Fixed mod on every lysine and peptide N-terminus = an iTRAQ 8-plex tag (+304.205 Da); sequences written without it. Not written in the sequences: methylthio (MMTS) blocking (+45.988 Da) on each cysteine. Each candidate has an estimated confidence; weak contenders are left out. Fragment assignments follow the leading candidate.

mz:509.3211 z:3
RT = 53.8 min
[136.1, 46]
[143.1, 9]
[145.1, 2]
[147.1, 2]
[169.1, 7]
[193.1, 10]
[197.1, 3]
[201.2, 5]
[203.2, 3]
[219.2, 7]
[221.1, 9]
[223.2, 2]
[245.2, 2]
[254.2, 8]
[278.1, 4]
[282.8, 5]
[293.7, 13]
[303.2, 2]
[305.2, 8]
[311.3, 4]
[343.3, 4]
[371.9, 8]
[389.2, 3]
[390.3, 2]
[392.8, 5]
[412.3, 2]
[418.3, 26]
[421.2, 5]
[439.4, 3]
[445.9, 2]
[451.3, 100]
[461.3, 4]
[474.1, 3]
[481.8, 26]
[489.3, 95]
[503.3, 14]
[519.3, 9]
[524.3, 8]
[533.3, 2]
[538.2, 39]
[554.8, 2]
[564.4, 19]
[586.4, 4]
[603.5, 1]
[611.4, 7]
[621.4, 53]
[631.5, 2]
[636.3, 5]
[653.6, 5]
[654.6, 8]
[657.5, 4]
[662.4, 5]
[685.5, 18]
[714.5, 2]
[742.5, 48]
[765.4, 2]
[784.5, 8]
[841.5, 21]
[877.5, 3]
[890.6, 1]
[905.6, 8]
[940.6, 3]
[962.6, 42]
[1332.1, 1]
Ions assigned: imm(Y) at 136.1, y2^2+ at 282.8, b3^2+ at 293.7, y3^2+ at 311.3, b4^2+ at 343.3, b5^2+ at 371.9, y4^2+ at 392.8, b1 at 418.3, y5^2+ at 421.2, y1 at 451.3, a2 at 461.3, b7^2+ at 481.8, b2 at 489.3, parent-18^3+ at 503.3, y7^2+ at 519.3, b8^2+ at 538.2, y8^2+ at 554.8, y2 at 564.4, b3 at 586.4, y3 at 621.4, b4 at 685.5, b5 at 742.5, y4 at 784.5, y5 at 841.5, b6 at 905.6, y6 at 940.6, b7 at 962.6
Hits:
1) LAPVGYGIK (0.99)
PTMs: only the fixed ones
Precursor error: -4.9 ppm
Share of listed intensity explained: 80%
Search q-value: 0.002
Protein: Translation elongation factor EF1B beta/delta subunit guanine nucleotide exchange domain-containing protein (VitviT2T_008774, A0ABY9C2U5)
Position in protein: 175-183
Taxon: Vitis vinifera

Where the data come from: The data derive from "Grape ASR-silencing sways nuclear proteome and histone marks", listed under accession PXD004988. The biological material was derived from Vitis vinifera. Recorded for this sample: strain: 41B embryogenic cell line; material: nuclei of embryogenic suspension cells; medium: half-strength MS medium with glycerol, maltose and naphthoxyacetic acid; extract: NaCl fraction (nucleosolic proteins); itraq mix: wild type (4 channels) and VvMSA-RNAi (4 channels). The peptides come from proteins digested with trypsin. MS instrument: LTQ Orbitrap Velos. The fragment scans are low resolution (about ±0.5 m/z).